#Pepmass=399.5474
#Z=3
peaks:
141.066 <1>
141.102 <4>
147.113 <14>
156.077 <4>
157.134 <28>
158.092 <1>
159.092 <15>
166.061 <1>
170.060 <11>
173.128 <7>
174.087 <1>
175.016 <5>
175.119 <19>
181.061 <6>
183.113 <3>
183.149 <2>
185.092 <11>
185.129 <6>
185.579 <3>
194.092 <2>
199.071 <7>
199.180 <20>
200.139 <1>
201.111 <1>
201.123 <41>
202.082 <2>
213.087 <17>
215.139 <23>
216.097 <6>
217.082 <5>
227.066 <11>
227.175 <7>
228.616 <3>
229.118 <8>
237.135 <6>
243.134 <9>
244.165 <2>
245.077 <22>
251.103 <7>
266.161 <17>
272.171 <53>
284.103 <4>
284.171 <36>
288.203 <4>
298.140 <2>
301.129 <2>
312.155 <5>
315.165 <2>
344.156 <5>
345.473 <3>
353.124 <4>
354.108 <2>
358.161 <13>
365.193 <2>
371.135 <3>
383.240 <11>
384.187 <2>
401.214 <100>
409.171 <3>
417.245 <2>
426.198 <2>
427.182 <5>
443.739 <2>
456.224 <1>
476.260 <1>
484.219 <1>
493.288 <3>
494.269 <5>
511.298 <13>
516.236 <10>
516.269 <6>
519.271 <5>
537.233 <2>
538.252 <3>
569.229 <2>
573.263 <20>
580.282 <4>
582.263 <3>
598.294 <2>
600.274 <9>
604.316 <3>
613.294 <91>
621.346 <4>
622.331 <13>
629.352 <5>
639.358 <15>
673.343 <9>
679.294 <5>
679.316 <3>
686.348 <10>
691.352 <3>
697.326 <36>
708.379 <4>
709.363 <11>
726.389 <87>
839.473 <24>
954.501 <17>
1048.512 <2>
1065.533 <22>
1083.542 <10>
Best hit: IEDLSQQVHK, almost certain
Chemical formula: C51H85N15O18; Backbone bonds with an ion: 9 of 9; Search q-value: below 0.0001; Source protein: NAC-alpha domain-containing protein 1 (Nacad, Q5SWP3); Organism: Mus musculus; Stretches of unproven order: none
Peak assignments: {"y1": 147.11, "y2": 284.17, "y3": 383.24, "y4": 511.30, "y5": 639.36, "y6": 726.39, "y7": 839.47, "y8": 954.50, "y9": 1083.54, "b2": 243.13, "b3": 358.16, "y2-H2O": 266.16, "y4-H2O": 493.29, "y4-NH3": 494.27, "y5-NH3": 622.33, "y6-H2O": 708.38, "y6-NH3": 709.36, "y9-H2O": 1065.53, "a2": 215.14, "int. SQQ": 344.16, "int. QVH": 365.19}

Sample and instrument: This sample is of Mus musculus origin. The study identifies RNA sequence elements in mouse 3′ UTRs that direct transcripts to neurites, using a massively parallel reporter assay in neuronal cell lines. Proteins binding the identified localization elements were found by pull-down with desthiobiotinylated RNA probes from lysates of differentiated CAD or N2a cells, followed by LC-MS/MS. The sample: material: RNA pull-down eluate from differentiated neuronal cell lysate; extract: desthiobiotinylated RNA affinity purification. Digestion was done with trypsin. Acquisition instrument: Q Exactive HF. These are deconvoluted peaks, so an ion of higher charge, the precursor included, can appear at its 1+ m/z.